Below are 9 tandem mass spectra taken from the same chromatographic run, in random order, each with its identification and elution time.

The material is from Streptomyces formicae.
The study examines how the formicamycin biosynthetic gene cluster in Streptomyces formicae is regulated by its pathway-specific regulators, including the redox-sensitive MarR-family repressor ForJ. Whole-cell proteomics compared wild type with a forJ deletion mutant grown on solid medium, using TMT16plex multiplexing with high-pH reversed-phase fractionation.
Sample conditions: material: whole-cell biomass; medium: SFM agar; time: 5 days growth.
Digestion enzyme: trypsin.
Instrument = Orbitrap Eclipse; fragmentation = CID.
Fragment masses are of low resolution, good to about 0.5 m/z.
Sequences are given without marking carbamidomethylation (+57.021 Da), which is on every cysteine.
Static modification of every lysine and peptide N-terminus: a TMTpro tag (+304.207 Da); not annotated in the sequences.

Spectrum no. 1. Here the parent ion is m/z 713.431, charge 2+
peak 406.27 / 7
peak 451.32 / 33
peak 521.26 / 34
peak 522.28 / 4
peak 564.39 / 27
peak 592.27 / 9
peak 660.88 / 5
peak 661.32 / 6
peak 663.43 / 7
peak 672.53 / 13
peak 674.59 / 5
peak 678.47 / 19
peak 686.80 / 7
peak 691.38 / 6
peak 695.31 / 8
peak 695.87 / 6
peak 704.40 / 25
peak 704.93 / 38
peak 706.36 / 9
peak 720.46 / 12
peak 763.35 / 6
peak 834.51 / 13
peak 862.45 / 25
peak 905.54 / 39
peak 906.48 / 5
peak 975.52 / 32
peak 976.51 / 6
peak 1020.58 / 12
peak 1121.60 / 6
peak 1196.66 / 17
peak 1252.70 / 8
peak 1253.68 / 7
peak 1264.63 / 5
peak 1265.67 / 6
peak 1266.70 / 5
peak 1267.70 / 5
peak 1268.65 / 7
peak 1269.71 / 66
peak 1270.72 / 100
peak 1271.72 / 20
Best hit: TDANGVLK [0.99]
Assignments:
peak 406.27 / 7 = b1
peak 451.32 / 33 = y1
peak 521.26 / 34 = b2
peak 522.28 / 4 = b2 13C
peak 564.39 / 27 = y2
peak 592.27 / 9 = b3
peak 660.88 / 5 = unassigned
peak 661.32 / 6 = unassigned
peak 663.43 / 7 = y3
peak 672.53 / 13 = unassigned
peak 674.59 / 5 = unassigned
peak 678.47 / 19 = unassigned
peak 686.80 / 7 = unassigned
peak 691.38 / 6 = unassigned
peak 695.31 / 8 = unassigned
peak 695.87 / 6 = unassigned
peak 704.40 / 25 = precursor-H2O 2+
peak 704.93 / 38 = unassigned
peak 706.36 / 9 = b4
peak 720.46 / 12 = y4
peak 763.35 / 6 = b5
peak 834.51 / 13 = y5
peak 862.45 / 25 = b6
peak 905.54 / 39 = y6
peak 906.48 / 5 = y6 13C
peak 975.52 / 32 = b7
peak 976.51 / 6 = b7 13C
peak 1020.58 / 12 = y7
peak 1121.60 / 6 = unassigned
peak 1196.66 / 17 = unassigned
peak 1252.70 / 8 = unassigned
peak 1253.68 / 7 = unassigned
peak 1264.63 / 5 = unassigned
peak 1265.67 / 6 = unassigned
peak 1266.70 / 5 = unassigned
peak 1267.70 / 5 = unassigned
peak 1268.65 / 7 = unassigned
peak 1269.71 / 66 = unassigned
peak 1270.72 / 100 = unassigned
peak 1271.72 / 20 = unassigned
RT (min): 54.4

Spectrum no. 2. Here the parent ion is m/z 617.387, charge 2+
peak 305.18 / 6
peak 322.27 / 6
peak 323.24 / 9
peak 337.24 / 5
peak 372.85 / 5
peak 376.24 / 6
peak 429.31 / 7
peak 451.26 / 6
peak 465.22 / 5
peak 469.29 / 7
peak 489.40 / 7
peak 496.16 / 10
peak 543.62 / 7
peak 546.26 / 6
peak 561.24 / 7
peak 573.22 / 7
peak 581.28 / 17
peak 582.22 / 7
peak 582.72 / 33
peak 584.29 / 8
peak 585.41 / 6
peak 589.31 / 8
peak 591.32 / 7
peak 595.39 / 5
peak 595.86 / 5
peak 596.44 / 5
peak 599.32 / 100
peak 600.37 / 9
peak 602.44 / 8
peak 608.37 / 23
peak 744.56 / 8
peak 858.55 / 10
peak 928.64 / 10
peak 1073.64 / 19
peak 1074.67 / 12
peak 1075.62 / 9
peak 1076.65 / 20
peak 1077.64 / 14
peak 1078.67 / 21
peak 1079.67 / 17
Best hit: ALLAALAMR [0.99]
Assignments:
peak 305.18 / 6 = unassigned
peak 322.27 / 6 = unassigned
peak 323.24 / 9 = unassigned
peak 337.24 / 5 = unassigned
peak 372.85 / 5 = unassigned
peak 376.24 / 6 = b1
peak 429.31 / 7 = unassigned
peak 451.26 / 6 = unassigned
peak 465.22 / 5 = unassigned
peak 469.29 / 7 = unassigned
peak 489.40 / 7 = b2
peak 496.16 / 10 = unassigned
peak 543.62 / 7 = unassigned
peak 546.26 / 6 = unassigned
peak 561.24 / 7 = y5
peak 573.22 / 7 = unassigned
peak 581.28 / 17 = unassigned
peak 582.22 / 7 = unassigned
peak 582.72 / 33 = unassigned
peak 584.29 / 8 = b3-H2O
peak 585.41 / 6 = unassigned
peak 589.31 / 8 = unassigned
peak 591.32 / 7 = unassigned
peak 595.39 / 5 = unassigned
peak 595.86 / 5 = unassigned
peak 596.44 / 5 = unassigned
peak 599.32 / 100 = unassigned
peak 600.37 / 9 = unassigned
peak 602.44 / 8 = b3
peak 608.37 / 23 = precursor-H2O 2+
peak 744.56 / 8 = b5
peak 858.55 / 10 = y8
peak 928.64 / 10 = b7
peak 1073.64 / 19 = unassigned
peak 1074.67 / 12 = unassigned
peak 1075.62 / 9 = unassigned
peak 1076.65 / 20 = unassigned
peak 1077.64 / 14 = unassigned
peak 1078.67 / 21 = unassigned
peak 1079.67 / 17 = unassigned
RT (min): 95.6

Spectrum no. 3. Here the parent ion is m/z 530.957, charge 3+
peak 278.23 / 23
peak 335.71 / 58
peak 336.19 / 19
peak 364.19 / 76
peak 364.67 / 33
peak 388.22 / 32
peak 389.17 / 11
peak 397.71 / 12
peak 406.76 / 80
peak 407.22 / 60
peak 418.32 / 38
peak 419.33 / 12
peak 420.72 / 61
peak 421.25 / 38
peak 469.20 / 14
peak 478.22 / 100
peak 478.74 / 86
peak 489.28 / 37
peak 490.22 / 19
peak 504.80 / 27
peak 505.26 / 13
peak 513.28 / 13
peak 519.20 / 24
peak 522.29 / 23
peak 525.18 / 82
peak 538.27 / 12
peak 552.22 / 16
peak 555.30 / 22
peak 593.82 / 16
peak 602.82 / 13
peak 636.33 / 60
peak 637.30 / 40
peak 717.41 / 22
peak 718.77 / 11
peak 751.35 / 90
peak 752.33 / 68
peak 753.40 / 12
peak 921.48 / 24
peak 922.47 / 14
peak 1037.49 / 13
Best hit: IHDGIDFTGGVR [0.99]
Assignments:
peak 278.23 / 23 = b2 2+
peak 335.71 / 58 = b3 2+
peak 336.19 / 19 = unassigned
peak 364.19 / 76 = b4 2+
peak 364.67 / 33 = unassigned
peak 388.22 / 32 = y4
peak 389.17 / 11 = y4 13C
peak 397.71 / 12 = unassigned
peak 406.76 / 80 = unassigned
peak 407.22 / 60 = unassigned
peak 418.32 / 38 = b1
peak 419.33 / 12 = b1 13C
peak 420.72 / 61 = b5 2+
peak 421.25 / 38 = unassigned
peak 469.20 / 14 = b6-H2O 2+
peak 478.22 / 100 = b6 2+
peak 478.74 / 86 = unassigned
peak 489.28 / 37 = y5
peak 490.22 / 19 = unassigned
peak 504.80 / 27 = unassigned
peak 505.26 / 13 = unassigned
peak 513.28 / 13 = unassigned
peak 519.20 / 24 = y10 2+
peak 522.29 / 23 = unassigned
peak 525.18 / 82 = precursor-H2O 3+
peak 538.27 / 12 = unassigned
peak 552.22 / 16 = b7 2+
peak 555.30 / 22 = b2
peak 593.82 / 16 = unassigned
peak 602.82 / 13 = b8 2+
peak 636.33 / 60 = y6
peak 637.30 / 40 = unassigned
peak 717.41 / 22 = unassigned
peak 718.77 / 11 = unassigned
peak 751.35 / 90 = y7
peak 752.33 / 68 = unassigned
peak 753.40 / 12 = unassigned
peak 921.48 / 24 = y9
peak 922.47 / 14 = y9 13C
peak 1037.49 / 13 = unassigned
RT (min): 62.3

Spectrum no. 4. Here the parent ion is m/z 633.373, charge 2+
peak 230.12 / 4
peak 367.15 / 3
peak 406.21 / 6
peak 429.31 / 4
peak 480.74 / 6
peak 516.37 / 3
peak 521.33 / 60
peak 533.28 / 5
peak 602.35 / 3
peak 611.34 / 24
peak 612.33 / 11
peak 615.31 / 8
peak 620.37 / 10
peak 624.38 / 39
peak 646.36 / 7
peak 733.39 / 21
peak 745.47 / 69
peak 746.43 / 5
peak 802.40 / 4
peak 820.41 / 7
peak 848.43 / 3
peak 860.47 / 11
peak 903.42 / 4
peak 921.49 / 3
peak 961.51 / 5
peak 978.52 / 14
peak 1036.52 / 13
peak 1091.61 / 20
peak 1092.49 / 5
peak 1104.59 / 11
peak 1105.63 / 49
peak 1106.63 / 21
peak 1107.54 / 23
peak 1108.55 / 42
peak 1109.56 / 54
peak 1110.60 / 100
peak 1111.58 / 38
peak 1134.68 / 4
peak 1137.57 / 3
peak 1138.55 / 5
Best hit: TDVISTGLR [0.99]
Assignments:
peak 230.12 / 4 = unassigned
peak 367.15 / 3 = unassigned
peak 406.21 / 6 = b1
peak 429.31 / 4 = y4-NH3
peak 480.74 / 6 = unassigned
peak 516.37 / 3 = y5-NH3
peak 521.33 / 60 = b2
peak 533.28 / 5 = y5
peak 602.35 / 3 = b3-H2O
peak 611.34 / 24 = unassigned
peak 612.33 / 11 = unassigned
peak 615.31 / 8 = unassigned
peak 620.37 / 10 = b3
peak 624.38 / 39 = precursor-H2O 2+
peak 646.36 / 7 = y6
peak 733.39 / 21 = b4
peak 745.47 / 69 = y7
peak 746.43 / 5 = y7 13C
peak 802.40 / 4 = b5-H2O
peak 820.41 / 7 = b5
peak 848.43 / 3 = unassigned
peak 860.47 / 11 = y8
peak 903.42 / 4 = b6-H2O
peak 921.49 / 3 = b6
peak 961.51 / 5 = b7-NH3
peak 978.52 / 14 = b7
peak 1036.52 / 13 = unassigned
peak 1091.61 / 20 = b8
peak 1092.49 / 5 = b8 13C
peak 1104.59 / 11 = unassigned
peak 1105.63 / 49 = unassigned
peak 1106.63 / 21 = unassigned
peak 1107.54 / 23 = unassigned
peak 1108.55 / 42 = unassigned
peak 1109.56 / 54 = unassigned
peak 1110.60 / 100 = unassigned
peak 1111.58 / 38 = unassigned
peak 1134.68 / 4 = unassigned
peak 1137.57 / 3 = unassigned
peak 1138.55 / 5 = unassigned
RT (min): 59.1

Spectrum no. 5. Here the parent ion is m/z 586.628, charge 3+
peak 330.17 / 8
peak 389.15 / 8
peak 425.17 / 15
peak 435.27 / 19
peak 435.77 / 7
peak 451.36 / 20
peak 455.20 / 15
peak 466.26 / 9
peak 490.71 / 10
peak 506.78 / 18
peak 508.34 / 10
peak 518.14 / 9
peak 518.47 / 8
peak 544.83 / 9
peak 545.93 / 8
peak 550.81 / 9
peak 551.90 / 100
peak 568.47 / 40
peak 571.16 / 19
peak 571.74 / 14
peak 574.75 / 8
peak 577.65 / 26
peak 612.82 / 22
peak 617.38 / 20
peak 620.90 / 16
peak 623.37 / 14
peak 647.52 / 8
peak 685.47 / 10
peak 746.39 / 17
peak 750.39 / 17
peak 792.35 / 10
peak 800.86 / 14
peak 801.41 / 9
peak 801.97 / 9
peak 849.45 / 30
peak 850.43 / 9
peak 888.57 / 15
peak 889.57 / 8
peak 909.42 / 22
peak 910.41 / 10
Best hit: DLCGVYEVEDVR [0.99]
Assignments:
peak 330.17 / 8 = unassigned
peak 389.15 / 8 = y3
peak 425.17 / 15 = unassigned
peak 435.27 / 19 = unassigned
peak 435.77 / 7 = unassigned
peak 451.36 / 20 = unassigned
peak 455.20 / 15 = y7 2+
peak 466.26 / 9 = unassigned
peak 490.71 / 10 = unassigned
peak 506.78 / 18 = b6 2+
peak 508.34 / 10 = unassigned
peak 518.14 / 9 = y4
peak 518.47 / 8 = unassigned
peak 544.83 / 9 = unassigned
peak 545.93 / 8 = unassigned
peak 550.81 / 9 = unassigned
peak 551.90 / 100 = unassigned
peak 568.47 / 40 = unassigned
peak 571.16 / 19 = unassigned
peak 571.74 / 14 = b7 2+
peak 574.75 / 8 = unassigned
peak 577.65 / 26 = unassigned
peak 612.82 / 22 = unassigned
peak 617.38 / 20 = y5
peak 620.90 / 16 = b8 2+
peak 623.37 / 14 = unassigned
peak 647.52 / 8 = unassigned
peak 685.47 / 10 = b9 2+
peak 746.39 / 17 = y6
peak 750.39 / 17 = b4
peak 792.35 / 10 = b11 2+
peak 800.86 / 14 = unassigned
peak 801.41 / 9 = unassigned
peak 801.97 / 9 = unassigned
peak 849.45 / 30 = b5
peak 850.43 / 9 = b5 13C
peak 888.57 / 15 = unassigned
peak 889.57 / 8 = unassigned
peak 909.42 / 22 = y7
peak 910.41 / 10 = y7 13C
RT (min): 70.1

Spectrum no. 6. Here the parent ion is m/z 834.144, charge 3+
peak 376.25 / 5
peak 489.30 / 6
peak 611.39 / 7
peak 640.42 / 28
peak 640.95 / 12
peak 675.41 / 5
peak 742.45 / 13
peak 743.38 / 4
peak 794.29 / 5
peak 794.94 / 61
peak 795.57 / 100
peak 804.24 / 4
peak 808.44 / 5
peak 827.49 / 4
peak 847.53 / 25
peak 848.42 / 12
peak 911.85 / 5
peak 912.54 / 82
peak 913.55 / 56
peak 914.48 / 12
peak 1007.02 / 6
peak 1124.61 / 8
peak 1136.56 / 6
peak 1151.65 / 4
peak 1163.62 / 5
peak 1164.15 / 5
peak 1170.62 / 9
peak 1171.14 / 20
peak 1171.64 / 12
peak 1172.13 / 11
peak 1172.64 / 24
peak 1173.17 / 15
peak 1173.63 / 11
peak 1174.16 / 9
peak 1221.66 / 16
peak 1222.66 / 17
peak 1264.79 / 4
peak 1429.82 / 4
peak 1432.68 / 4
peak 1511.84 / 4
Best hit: ALWGDKPPDPTQVAQIR [0.99]
Assignments:
peak 376.25 / 5 = b1
peak 489.30 / 6 = b2
peak 611.39 / 7 = y11 2+
peak 640.42 / 28 = b6 2+
peak 640.95 / 12 = unassigned
peak 675.41 / 5 = b3
peak 742.45 / 13 = unassigned
peak 743.38 / 4 = unassigned
peak 794.29 / 5 = unassigned
peak 794.94 / 61 = b9 2+
peak 795.57 / 100 = unassigned
peak 804.24 / 4 = unassigned
peak 808.44 / 5 = unassigned
peak 827.49 / 4 = y12 2+
peak 847.53 / 25 = b5
peak 848.42 / 12 = b5 13C
peak 911.85 / 5 = unassigned
peak 912.54 / 82 = y8
peak 913.55 / 56 = unassigned
peak 914.48 / 12 = unassigned
peak 1007.02 / 6 = y15 2+
peak 1124.61 / 8 = y10
peak 1136.56 / 6 = unassigned
peak 1151.65 / 4 = unassigned
peak 1163.62 / 5 = unassigned
peak 1164.15 / 5 = b16 2+
peak 1170.62 / 9 = unassigned
peak 1171.14 / 20 = unassigned
peak 1171.64 / 12 = unassigned
peak 1172.13 / 11 = unassigned
peak 1172.64 / 24 = unassigned
peak 1173.17 / 15 = unassigned
peak 1173.63 / 11 = unassigned
peak 1174.16 / 9 = unassigned
peak 1221.66 / 16 = y11
peak 1222.66 / 17 = unassigned
peak 1264.79 / 4 = unassigned
peak 1429.82 / 4 = unassigned
peak 1432.68 / 4 = unassigned
peak 1511.84 / 4 = unassigned
RT (min): 76.5

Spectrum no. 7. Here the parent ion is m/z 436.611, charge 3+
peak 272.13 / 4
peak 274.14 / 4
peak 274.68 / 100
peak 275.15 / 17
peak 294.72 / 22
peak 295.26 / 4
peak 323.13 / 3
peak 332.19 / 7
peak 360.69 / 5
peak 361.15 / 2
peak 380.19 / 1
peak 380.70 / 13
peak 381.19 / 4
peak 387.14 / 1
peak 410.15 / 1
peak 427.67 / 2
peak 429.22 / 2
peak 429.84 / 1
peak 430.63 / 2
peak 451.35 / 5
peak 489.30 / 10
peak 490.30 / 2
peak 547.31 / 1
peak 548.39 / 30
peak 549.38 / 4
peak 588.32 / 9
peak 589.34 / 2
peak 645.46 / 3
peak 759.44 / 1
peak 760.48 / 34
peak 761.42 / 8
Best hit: ALVGDPK [0.99]
Assignments:
peak 272.13 / 4 = unassigned
peak 274.14 / 4 = unassigned
peak 274.68 / 100 = y2 2+
peak 275.15 / 17 = unassigned
peak 294.72 / 22 = b3 2+
peak 295.26 / 4 = unassigned
peak 323.13 / 3 = unassigned
peak 332.19 / 7 = y3 2+
peak 360.69 / 5 = y4 2+
peak 361.15 / 2 = unassigned
peak 380.19 / 1 = unassigned
peak 380.70 / 13 = b5 2+
peak 381.19 / 4 = unassigned
peak 387.14 / 1 = unassigned
peak 410.15 / 1 = unassigned
peak 427.67 / 2 = unassigned
peak 429.22 / 2 = b6 2+
peak 429.84 / 1 = unassigned
peak 430.63 / 2 = precursor-H2O 3+
peak 451.35 / 5 = y1
peak 489.30 / 10 = b2
peak 490.30 / 2 = b2 13C
peak 547.31 / 1 = unassigned
peak 548.39 / 30 = y2
peak 549.38 / 4 = y2 13C
peak 588.32 / 9 = b3
peak 589.34 / 2 = b3 13C
peak 645.46 / 3 = b4
peak 759.44 / 1 = unassigned
peak 760.48 / 34 = b5
peak 761.42 / 8 = b5 13C
RT (min): 58.6

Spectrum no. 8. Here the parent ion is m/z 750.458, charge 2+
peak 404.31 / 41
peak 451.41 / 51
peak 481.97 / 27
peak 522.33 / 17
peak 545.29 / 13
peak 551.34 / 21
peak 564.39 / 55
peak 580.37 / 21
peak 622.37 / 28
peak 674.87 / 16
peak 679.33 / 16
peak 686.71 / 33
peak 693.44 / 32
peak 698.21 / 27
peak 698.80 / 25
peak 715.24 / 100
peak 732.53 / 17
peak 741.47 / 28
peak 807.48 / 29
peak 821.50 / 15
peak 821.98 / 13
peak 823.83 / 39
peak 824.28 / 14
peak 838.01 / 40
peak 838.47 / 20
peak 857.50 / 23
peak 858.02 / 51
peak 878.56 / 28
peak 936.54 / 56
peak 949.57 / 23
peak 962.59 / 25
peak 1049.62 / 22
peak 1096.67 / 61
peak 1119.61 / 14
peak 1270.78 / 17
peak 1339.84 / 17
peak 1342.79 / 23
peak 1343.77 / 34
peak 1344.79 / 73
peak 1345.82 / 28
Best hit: VFAAGADIK [0.99]
Assignments:
peak 404.31 / 41 = b1
peak 451.41 / 51 = y1
peak 481.97 / 27 = unassigned
peak 522.33 / 17 = unassigned
peak 545.29 / 13 = unassigned
peak 551.34 / 21 = b2
peak 564.39 / 55 = y2
peak 580.37 / 21 = unassigned
peak 622.37 / 28 = b3
peak 674.87 / 16 = unassigned
peak 679.33 / 16 = y3
peak 686.71 / 33 = unassigned
peak 693.44 / 32 = b4
peak 698.21 / 27 = unassigned
peak 698.80 / 25 = unassigned
peak 715.24 / 100 = unassigned
peak 732.53 / 17 = y4-H2O or b5-H2O
peak 741.47 / 28 = precursor-H2O 2+
peak 807.48 / 29 = y5
peak 821.50 / 15 = b6
peak 821.98 / 13 = unassigned
peak 823.83 / 39 = unassigned
peak 824.28 / 14 = unassigned
peak 838.01 / 40 = unassigned
peak 838.47 / 20 = unassigned
peak 857.50 / 23 = unassigned
peak 858.02 / 51 = unassigned
peak 878.56 / 28 = y6
peak 936.54 / 56 = b7
peak 949.57 / 23 = y7
peak 962.59 / 25 = unassigned
peak 1049.62 / 22 = b8
peak 1096.67 / 61 = y8
peak 1119.61 / 14 = unassigned
peak 1270.78 / 17 = unassigned
peak 1339.84 / 17 = unassigned
peak 1342.79 / 23 = unassigned
peak 1343.77 / 34 = unassigned
peak 1344.79 / 73 = unassigned
peak 1345.82 / 28 = unassigned
RT (min): 72.3

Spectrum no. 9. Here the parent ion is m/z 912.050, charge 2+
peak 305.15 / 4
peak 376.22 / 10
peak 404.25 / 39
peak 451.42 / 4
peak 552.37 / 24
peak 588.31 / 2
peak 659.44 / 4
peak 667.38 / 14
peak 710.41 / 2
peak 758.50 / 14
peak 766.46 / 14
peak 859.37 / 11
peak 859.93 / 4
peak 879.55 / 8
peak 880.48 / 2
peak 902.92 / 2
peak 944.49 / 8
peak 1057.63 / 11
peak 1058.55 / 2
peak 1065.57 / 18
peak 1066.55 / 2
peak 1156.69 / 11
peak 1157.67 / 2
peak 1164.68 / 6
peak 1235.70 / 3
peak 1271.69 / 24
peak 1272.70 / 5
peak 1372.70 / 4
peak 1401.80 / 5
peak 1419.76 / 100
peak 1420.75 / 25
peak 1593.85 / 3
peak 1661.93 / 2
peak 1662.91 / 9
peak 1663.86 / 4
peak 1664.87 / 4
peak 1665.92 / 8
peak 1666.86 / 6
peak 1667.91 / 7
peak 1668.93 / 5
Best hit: VPSAVWIVDTK [0.99]
Assignments:
peak 305.15 / 4 = unassigned
peak 376.22 / 10 = a1
peak 404.25 / 39 = b1
peak 451.42 / 4 = y1
peak 552.37 / 24 = y2
peak 588.31 / 2 = b3
peak 659.44 / 4 = b4
peak 667.38 / 14 = y3
peak 710.41 / 2 = y10 2+
peak 758.50 / 14 = b5
peak 766.46 / 14 = y4
peak 859.37 / 11 = unassigned
peak 859.93 / 4 = unassigned
peak 879.55 / 8 = y5
peak 880.48 / 2 = y5 13C
peak 902.92 / 2 = precursor-H2O 2+
peak 944.49 / 8 = b6
peak 1057.63 / 11 = b7
peak 1058.55 / 2 = b7 13C
peak 1065.57 / 18 = y6
peak 1066.55 / 2 = y6 13C
peak 1156.69 / 11 = b8
peak 1157.67 / 2 = b8 13C
peak 1164.68 / 6 = y7
peak 1235.70 / 3 = y8
peak 1271.69 / 24 = b9
peak 1272.70 / 5 = b9 13C
peak 1372.70 / 4 = b10
peak 1401.80 / 5 = y10-H2O
peak 1419.76 / 100 = y10
peak 1420.75 / 25 = y10 13C
peak 1593.85 / 3 = unassigned
peak 1661.93 / 2 = unassigned
peak 1662.91 / 9 = unassigned
peak 1663.86 / 4 = unassigned
peak 1664.87 / 4 = unassigned
peak 1665.92 / 8 = unassigned
peak 1666.86 / 6 = unassigned
peak 1667.91 / 7 = unassigned
peak 1668.93 / 5 = unassigned
RT (min): 88.2